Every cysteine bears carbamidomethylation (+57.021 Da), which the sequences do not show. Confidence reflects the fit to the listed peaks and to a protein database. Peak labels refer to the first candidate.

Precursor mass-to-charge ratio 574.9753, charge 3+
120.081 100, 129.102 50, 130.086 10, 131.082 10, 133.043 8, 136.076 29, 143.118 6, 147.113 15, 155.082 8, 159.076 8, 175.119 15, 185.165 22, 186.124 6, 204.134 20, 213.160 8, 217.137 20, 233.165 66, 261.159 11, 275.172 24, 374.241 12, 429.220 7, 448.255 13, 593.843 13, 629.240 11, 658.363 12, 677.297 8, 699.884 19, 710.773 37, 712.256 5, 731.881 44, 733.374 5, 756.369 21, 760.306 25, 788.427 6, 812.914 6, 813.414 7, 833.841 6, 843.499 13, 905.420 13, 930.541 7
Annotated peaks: 147.113 -> y1, 204.134 -> y2, 275.172 -> y3, 374.241 -> y4, 843.499 -> y9, 593.843 -> y13^2, 658.363 -> y14^2, 731.881 -> y15^2, 788.427 -> y16^2, 261.159 -> b2, 129.102 -> y1-H2O, 130.086 -> y1-NH3, 186.124 -> y2-H2O, 699.884 -> y15-CH4SO^2, 233.165 -> a2, 185.165 -> int VI-CO, 213.160 -> int VI, 120.081 -> Imm-F
Best hit: FIM(ox)ESGAKGAEVIVAGK
Assignment confidence: 99%
Modified residues: oxidation on M3
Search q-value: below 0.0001
Source protein: 40S ribosomal protein S3 (Esi_0073_0071, D7G6B0)
Residues: 121-137
Species: Ectocarpus siliculosus
Neutral mass: 1721.904 Da

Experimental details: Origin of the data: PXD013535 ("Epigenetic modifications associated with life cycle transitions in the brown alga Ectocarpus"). Species sampled: Ectocarpus siliculosus. Cleaved with trypsin. These are HCD spectra acquired on Q Exactive HF-X.